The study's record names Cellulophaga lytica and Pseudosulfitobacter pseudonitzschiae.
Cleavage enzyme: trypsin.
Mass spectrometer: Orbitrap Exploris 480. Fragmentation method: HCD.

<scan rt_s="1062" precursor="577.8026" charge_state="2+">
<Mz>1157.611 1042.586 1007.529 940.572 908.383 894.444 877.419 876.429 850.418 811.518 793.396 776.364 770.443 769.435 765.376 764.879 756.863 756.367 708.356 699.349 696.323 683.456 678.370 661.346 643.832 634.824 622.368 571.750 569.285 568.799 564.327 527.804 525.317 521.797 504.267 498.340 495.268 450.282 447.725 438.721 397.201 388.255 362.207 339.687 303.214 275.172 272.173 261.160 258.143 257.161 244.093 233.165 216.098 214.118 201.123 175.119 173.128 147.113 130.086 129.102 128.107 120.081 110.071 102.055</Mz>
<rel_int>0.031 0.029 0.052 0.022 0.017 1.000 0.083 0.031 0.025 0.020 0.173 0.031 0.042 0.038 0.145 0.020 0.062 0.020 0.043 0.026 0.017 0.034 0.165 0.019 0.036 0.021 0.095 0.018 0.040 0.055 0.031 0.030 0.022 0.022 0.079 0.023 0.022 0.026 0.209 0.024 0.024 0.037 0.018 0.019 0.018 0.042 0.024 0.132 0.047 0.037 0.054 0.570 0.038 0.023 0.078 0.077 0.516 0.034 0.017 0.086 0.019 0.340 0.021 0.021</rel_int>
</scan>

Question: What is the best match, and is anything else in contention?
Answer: FITDNNFKR, 0.99

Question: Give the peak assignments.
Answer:
immonium F	120.081
y1	175.119
a2	233.165
b2	261.160
y2	303.214
y5^2	339.687
b3	362.207
y6^2	397.201
y7-H2O^2	438.721
y7^2	447.725
y3	450.282
y8^2	504.267
y4	564.327
p-H2O^2	568.799
p-NH3^2	569.285
y5-NH3	661.346
y5	678.370
y6-NH3	776.364
y6	793.396
y7-H2O	876.429
y7-NH3	877.419
y7	894.444
y8	1007.529
Apparently also in the isolation window: SLNEEDGSKFPHIQK (3+), giving y1 147.113, b2 201.123, y2 275.172, y3 388.255, y4 525.317, y5 622.368, y6 769.435